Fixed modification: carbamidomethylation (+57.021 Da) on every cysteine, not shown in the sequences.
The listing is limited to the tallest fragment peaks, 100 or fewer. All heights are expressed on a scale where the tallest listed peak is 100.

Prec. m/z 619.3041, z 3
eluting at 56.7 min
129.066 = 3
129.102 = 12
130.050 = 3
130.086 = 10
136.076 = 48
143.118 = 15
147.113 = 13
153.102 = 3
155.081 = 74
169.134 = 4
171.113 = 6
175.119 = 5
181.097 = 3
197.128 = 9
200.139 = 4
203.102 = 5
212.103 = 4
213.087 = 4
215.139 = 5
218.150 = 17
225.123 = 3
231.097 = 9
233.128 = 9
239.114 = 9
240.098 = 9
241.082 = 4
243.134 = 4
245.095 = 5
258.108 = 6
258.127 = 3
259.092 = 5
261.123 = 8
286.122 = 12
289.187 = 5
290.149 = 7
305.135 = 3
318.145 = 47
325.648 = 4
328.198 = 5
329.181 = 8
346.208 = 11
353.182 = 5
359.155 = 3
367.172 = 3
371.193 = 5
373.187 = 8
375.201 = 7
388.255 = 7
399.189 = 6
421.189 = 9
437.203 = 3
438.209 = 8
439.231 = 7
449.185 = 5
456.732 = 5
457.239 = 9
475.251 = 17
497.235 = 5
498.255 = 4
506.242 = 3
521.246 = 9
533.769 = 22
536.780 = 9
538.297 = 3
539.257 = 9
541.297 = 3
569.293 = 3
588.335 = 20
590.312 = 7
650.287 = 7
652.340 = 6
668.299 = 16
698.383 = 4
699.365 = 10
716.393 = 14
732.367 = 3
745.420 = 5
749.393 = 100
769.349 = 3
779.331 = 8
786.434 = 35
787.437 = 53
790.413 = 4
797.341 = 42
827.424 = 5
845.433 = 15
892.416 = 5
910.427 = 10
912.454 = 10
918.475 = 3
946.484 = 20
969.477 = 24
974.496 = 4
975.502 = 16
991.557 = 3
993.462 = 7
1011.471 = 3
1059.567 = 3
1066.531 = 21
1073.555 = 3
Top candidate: HTQATEELTEQLEQAK 0.99
PTMs: none | Explained intensity: 33% | Taxon: Dicentrarchus labrax | Measured neutral mass: 1854.890 Da | Order taken from the database: H1-T2
Peak assignments: b7 at 797.341; y5 at 588.335; y8 at 946.484; y4 at 475.251; y2 at 218.150; b6 at 668.299; y7 at 845.433; y6 at 716.393; y1 at 147.113; y1-H2O at 129.102; y3 at 346.208; y6-NH3 at 699.365; b8 at 910.427; y1-NH3 at 130.086; b5-H2O at 521.246; b5 at 539.257; b2 at 239.114; y4-H2O at 457.239; b7-H2O at 779.331; y3-NH3 at 329.181; b4 at 438.209; b9-H2O at 993.462; b6-H2O at 650.287; b8-H2O at 892.416; y3-H2O at 328.198; internal EQL at 371.193; y7-H2O at 827.424; b9-H2O++ at 497.235; internal EQL-H2O at 353.182; b6-H2O++ at 325.648; y6-H2O at 698.383; y2-H2O at 200.139; a7 at 769.349; internal TEQ at 359.155; y9 at 1059.567; b9 at 1011.471; b9++ at 506.242; b3 at 367.172

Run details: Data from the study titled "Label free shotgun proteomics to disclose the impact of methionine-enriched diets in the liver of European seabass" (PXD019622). The material is from Dicentrarchus labrax. Sample conditions: material: liver; time: 85 days of feeding. Protease for the digest: trypsin. The measurements were made on Q Exactive.